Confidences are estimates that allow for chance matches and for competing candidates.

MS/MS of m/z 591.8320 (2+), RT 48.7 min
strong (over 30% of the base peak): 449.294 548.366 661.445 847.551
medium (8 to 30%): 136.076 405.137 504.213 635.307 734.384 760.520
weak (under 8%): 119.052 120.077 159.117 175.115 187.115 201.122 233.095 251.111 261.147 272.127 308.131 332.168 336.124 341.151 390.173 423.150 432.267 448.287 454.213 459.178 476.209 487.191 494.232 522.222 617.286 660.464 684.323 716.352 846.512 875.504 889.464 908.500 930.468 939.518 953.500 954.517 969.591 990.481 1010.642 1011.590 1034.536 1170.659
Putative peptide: DRSYLIIFR
How sure: 50%
Neutral mass: 1181.649 Da
Marked peaks:
136.076 Y immonium
341.151 b3-H2O
504.213 b4-H2O
522.222 b4
548.366 y4
635.307 b5
661.445 y5

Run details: Proteolysis was carried out with trypsin.